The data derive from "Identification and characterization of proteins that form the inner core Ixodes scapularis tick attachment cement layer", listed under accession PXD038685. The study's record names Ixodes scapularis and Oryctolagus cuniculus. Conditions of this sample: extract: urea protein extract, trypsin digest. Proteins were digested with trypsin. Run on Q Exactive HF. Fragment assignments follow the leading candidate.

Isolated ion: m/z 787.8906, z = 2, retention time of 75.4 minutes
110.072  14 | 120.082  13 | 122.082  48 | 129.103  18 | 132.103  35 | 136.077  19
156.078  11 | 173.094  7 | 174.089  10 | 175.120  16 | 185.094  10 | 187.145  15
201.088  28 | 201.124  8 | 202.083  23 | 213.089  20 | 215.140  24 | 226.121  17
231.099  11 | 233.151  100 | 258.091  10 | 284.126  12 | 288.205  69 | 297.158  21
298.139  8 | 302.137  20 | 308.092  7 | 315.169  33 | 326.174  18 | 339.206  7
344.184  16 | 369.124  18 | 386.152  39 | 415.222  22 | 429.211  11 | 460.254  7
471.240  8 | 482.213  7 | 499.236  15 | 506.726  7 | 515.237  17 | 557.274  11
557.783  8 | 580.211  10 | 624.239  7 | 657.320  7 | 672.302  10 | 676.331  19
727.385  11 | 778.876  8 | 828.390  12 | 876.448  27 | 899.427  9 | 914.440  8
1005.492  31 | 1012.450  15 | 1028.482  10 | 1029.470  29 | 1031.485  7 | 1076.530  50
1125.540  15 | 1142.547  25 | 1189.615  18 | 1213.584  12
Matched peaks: 132.103 y1, 233.151 y2, 202.083 b2, 315.169 b3, 429.211 b4, 557.274 b5, 672.302 b6, 914.440 b8, 1029.470 b9, 515.237 b9++, 1142.547 b10, 1213.584 b11, 215.140 y2-H2O, 344.184 y3-H2O, 415.222 y4-H2O, 297.158 b3-H2O, 298.139 b3-NH3, 1012.450 b9-NH3, 506.726 b9-NH3++, 1125.540 b10-NH3, 174.089 a2, 284.126 internal AET-H2O, 302.137 internal AET
Candidate peptides:
  NSLNQDKNDIAETL (almost certain)
PTMs: none
Formula: C64H107N19O27
Theoretical neutral mass: 1573.7584 Da
Intensity explained: 41%
Backbone bonds with an ion: 11 of 13
Precursor neutral mass: 1573.767 Da
Order not shown by the fragments: N1-S2, K7-N8